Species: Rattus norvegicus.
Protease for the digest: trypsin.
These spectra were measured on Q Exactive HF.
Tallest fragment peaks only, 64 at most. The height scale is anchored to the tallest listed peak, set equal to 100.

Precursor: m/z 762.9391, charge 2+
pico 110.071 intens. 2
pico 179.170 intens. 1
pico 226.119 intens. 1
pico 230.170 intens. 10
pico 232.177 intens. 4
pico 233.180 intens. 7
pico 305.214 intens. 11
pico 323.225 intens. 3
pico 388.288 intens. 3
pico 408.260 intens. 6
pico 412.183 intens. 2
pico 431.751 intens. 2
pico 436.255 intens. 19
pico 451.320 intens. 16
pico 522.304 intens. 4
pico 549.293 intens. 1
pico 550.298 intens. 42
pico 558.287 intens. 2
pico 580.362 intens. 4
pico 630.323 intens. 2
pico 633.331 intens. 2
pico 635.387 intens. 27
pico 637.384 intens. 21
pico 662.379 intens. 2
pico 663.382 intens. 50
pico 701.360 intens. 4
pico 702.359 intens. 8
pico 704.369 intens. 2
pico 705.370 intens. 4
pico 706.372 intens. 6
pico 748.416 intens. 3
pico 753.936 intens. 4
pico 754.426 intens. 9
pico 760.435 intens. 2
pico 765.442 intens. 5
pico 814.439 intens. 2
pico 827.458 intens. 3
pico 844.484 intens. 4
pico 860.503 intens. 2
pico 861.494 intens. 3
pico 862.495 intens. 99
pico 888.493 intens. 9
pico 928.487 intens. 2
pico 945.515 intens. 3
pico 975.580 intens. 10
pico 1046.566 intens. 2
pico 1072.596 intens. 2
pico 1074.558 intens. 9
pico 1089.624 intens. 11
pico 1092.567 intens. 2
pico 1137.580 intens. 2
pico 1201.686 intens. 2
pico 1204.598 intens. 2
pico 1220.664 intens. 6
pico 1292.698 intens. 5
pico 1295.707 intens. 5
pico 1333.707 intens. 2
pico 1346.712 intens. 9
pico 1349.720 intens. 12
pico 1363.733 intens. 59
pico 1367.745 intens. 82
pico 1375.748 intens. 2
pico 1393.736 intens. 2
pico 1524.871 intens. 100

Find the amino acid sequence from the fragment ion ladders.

Precursor record: m/z 762.9391 | charge 2+ | neutral mass 1523.864 Da.

y ions, from the C-terminus, starting at water plus a proton (19.018):
y1 451.320: +432.302 = K(+304.21)
y2 580.362: +129.042 = E
y3 637.384: +57.022 = G
y4 765.442: +128.058 = Q
y5 862.495: +97.053 = P
y6 975.580: +113.085 = L/I
y7 1089.624: +114.044 = N
Taking the last y ion from MH+ leaves 435.25 = M with the terminal +304.21

b ions read from the N-terminal end; the starting point is a proton (1.007):
b1 436.255: +435.248 = M with the terminal +304.21
b2 550.298: +114.043 = N
b3 663.382: +113.084 = L/I
b4 760.435: +97.053 = P
b5 888.493: +128.058 = Q
b6 945.515: +57.022 = G
b7 1074.558: +129.043 = E
How far from the last b ion to MH+ minus water? 432.30 = K(+304.21)

matched_peptide = [TMTpro]-MNLPQGEK[TMTpro]; calculated_mass = 1523.863 Da. The mass differences alone cannot distinguish L from I.

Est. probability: 99%
Fragment assignments:
| m/z | ion |
|---|---|
| 226.119 | int. PQ |
| 305.214 | intact tag |
| 408.260 | a(1) |
| 412.183 | int. PQGE |
| 431.751 | y(5)^2 |
| 436.255 | b(1) |
| 451.320 | y(1) |
| 522.304 | a(2) |
| 550.298 | b(2) |
| 580.362 | y(2) |
| 635.387 | a(3) |
| 637.384 | y(3) |
| 663.382 | b(3) |
| 748.416 | y(4)-NH3 |
| 753.936 | prec-H2O^2 |
| 754.426 | prec-NH3^2 |
| 760.435 | b(4) |
| 765.442 | y(4) |
| 844.484 | y(5)-H2O |
| 860.503 | a(5) |
| 862.495 | y(5) |
| 888.493 | b(5) |
| 928.487 | b(6)-NH3 |
| 945.515 | b(6) |
| 975.580 | y(6) |
| 1046.566 | a(7) |
| 1072.596 | y(7)-NH3 |
| 1074.558 | b(7) |
| 1089.624 | y(7) |
| 1524.871 | prec |